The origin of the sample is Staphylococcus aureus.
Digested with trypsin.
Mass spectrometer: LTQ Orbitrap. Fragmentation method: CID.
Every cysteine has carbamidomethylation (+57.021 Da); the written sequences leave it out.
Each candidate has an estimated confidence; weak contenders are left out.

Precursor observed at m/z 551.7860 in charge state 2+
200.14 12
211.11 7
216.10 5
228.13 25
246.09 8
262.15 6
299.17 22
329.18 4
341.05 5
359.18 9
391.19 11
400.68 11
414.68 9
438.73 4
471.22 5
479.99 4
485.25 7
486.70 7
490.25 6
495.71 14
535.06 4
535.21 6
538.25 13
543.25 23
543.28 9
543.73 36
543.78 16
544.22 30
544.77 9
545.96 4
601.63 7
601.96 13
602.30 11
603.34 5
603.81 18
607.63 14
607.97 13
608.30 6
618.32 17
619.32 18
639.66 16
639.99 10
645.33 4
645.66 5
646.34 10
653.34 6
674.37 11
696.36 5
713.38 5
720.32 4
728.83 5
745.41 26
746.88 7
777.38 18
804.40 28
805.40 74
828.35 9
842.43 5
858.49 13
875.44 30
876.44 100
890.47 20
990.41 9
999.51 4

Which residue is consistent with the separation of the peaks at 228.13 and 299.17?
Observed difference: 71.04. Matching residue: alanine (A). Residue mass: 71.04.

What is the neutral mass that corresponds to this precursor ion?
1101.557 Da = 2 × (m/z − 1.00728).

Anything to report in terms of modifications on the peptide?
No reportable modification.

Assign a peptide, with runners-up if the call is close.
  NLAWNIESR (confident)

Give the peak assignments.
875.44: y7+; 804.40: y6+; 228.13: b2+; 299.17: b3+; 618.32: y5+; 200.14: a2+; 391.19: y3+; 211.11: b2-NH3+; 485.25: b4+; 262.15: y2+

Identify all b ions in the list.
b2, b3 and b4.

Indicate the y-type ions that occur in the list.
y2, y3, y5, y6 and y7.

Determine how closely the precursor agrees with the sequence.
The calculated m/z equals 551.7856; accordingly, the error equals +0.7 ppm.

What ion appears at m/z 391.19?
What appears at m/z 391.19 is y3+, namely the last 3 residues (ESR), charge 1+.